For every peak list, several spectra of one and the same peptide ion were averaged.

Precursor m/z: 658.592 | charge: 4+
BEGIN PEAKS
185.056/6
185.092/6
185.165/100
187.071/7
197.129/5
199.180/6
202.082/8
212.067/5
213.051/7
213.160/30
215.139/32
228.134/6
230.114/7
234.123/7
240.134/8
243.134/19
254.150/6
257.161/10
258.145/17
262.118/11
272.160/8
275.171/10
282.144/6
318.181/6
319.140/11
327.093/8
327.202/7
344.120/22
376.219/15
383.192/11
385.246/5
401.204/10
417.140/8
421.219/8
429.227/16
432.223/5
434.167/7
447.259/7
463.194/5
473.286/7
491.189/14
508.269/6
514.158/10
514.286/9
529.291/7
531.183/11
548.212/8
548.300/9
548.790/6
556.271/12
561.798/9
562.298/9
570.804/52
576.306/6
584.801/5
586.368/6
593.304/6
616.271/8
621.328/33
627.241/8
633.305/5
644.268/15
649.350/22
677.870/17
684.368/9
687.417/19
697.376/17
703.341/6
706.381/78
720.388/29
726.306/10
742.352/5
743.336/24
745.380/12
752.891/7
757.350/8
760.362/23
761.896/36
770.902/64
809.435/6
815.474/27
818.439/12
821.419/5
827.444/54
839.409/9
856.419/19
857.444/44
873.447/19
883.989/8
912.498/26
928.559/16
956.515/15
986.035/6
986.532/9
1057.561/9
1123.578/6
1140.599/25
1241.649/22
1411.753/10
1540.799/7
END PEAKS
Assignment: VINDNFGIIEGLM(+57.02)TTVHATTATQK
Confidence: highly likely
Alternative assignments: VINDNFGIIE(+57.02)GLMTTVHATTATQK (less likely)
The doubt is over which residue is modified.
Modified residues: carbamidomethylation on M13 | Theoretical neutral mass: 2630.3374 Da | Backbone bonds with an ion: 16 of 23 | Species: Escherichia coli | Stretches of unproven order: V1-I2, D4-N5, E10-T14, Q23-K24
Fragment annotation for the leading candidate: y2 at 275.171 | y3 at 376.219 | y4 at 447.259 | y5 at 548.300 | y6 at 649.350 | y7 at 720.388 | y8 at 857.444 | y8^2+ at 429.227 | y9 at 956.515 | y10 at 1057.561 | b2 at 213.160 | b3 at 327.202 | b5 at 556.271 | b6 at 703.341 | b7 at 760.362 | b8 at 873.447 | b9 at 986.532 | y2-18 at 257.161 | y2-17 at 258.145 | y11-18 at 1140.599 | y11-18^2+ at 570.804 | b7-18 at 742.352 | b7-17 at 743.336 | b8-17 at 856.419 | a2 at 185.165 | internal FGI at 318.181 | internal NFG at 319.140 | internal NDN at 344.120 | internal NFGI at 432.223 | internal DNFG at 434.167 | internal NDNF at 491.189

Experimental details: The origin of the sample is Escherichia coli. Which fragmentation method? HCD.